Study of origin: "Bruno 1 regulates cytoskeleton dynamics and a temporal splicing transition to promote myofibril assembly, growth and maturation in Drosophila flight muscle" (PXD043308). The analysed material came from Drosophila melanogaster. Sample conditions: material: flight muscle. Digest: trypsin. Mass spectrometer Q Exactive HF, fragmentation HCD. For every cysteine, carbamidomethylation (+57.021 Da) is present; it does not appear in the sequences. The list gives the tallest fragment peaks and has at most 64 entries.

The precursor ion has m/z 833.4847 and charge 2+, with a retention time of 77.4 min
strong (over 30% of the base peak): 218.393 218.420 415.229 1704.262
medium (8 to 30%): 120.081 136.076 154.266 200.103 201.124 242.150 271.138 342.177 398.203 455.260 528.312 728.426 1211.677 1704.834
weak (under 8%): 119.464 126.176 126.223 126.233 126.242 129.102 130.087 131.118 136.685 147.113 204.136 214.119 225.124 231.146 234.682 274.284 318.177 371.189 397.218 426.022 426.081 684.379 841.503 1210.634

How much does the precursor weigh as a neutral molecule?
The calculation (m/z − 1.00728) × 2 returns 1664.955 Da.

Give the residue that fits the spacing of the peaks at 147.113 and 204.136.
The gap comes to 57.023. The residue that fits is glycine (G), residue mass 57.021.

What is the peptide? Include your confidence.
AAAQLQEILSLLPNGK
Confidence: 99%
Next best: none

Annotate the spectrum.
  129.102 y1-H2O
  130.087 y1-NH3
  147.113 y1
  204.136 y2
  214.119 b3
  271.138 AAQ internal
  318.177 y3
  342.177 b4
  371.189 LQE internal
  397.218 y4-H2O
  398.203 y4-NH3
  415.229 y4
  455.260 b5
  528.312 y5
  728.426 y7
  841.503 y8
  1211.677 y11

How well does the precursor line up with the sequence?
Computed m/z 833.4803, giving +5.2 ppm error.